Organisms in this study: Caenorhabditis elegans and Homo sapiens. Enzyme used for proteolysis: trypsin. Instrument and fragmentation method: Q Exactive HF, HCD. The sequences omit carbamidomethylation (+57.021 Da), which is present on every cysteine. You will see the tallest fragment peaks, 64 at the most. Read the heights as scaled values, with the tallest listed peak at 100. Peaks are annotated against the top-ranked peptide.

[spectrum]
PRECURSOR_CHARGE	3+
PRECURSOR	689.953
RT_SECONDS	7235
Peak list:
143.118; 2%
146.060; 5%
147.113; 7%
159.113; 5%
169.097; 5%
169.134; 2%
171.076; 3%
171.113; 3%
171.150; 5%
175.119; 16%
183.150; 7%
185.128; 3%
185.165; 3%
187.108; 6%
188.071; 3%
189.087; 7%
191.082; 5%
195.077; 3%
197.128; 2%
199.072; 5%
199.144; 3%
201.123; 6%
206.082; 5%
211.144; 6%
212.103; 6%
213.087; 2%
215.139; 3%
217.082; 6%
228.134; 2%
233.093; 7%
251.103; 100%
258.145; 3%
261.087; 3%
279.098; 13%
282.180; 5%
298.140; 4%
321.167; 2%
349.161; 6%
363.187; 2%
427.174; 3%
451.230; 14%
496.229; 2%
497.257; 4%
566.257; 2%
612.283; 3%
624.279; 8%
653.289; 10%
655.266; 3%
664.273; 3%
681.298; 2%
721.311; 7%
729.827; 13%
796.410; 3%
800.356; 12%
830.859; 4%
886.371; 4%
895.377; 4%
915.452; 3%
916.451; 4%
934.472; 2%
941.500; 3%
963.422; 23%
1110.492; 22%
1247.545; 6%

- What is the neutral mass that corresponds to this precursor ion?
  2066.837 Da, obtained as 3 × (m/z − 1.00728).

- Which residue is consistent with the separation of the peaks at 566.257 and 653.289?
  The distance between the peaks is 87.032, which fits the residue mass of serine (S), 87.032.

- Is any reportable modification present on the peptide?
  No, none.

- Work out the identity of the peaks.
  175.119: y1; 451.230: y3; 566.257: y4; 653.289: y5; 800.356: y6; 963.422: y7; 1110.492: y8; 1247.545: y9; 624.279: y9 2+; 681.298: y10 2+; 729.827: y11 2+; 830.859: y13 2+; 895.377: y14 2+; 279.098: b2; 721.311: y11-NH3 2+; 886.371: y14-H2O 2+; 261.087: b2-H2O; 251.103: a2; 189.087: int ES-CO; 199.072: int ES-H2O; 212.103: int PN; 213.087: int DP; 217.082: int ES; 349.161: int PNH; 496.229: int PNHF

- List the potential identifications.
  1. DYESDPNHFYFSDFER: confident